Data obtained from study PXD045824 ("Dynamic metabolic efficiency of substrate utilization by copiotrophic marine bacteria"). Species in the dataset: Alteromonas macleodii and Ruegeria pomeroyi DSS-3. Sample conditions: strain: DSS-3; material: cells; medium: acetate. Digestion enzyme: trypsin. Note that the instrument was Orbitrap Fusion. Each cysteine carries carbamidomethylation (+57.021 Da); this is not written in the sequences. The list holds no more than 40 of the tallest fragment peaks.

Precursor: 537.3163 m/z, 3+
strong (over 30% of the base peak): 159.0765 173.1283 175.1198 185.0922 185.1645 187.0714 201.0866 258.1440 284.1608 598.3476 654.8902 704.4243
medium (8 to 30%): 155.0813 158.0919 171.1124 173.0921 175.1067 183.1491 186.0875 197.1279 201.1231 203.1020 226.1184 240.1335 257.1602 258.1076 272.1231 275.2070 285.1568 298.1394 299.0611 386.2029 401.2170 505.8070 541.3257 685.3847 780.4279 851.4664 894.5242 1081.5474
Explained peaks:
y1-NH3: 158.0919
internal AV: 171.1124
internal TV-CO: 173.1283
a2: 175.1067
y1: 175.1198
b2-H2O: 185.0922
internal NA: 186.0875
internal TV: 201.1231
b2: 203.1020
b3-H2O: 284.1608
internal NAV: 285.1568
y3: 401.2170
y9++: 505.8070
y10++: 541.3257
y11++: 598.3476
y12++: 654.8902
y13++: 704.4243
Peptide: TTVINAVAGLLRPER
Match probability: 0.99
Competing matches: nothing close
Mods: none
Elemental formula: C70H124N22O21
Matched intensity: 50%
Cleavages seen: 7 of 14
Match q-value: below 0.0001
Observed mass: 1608.927 Da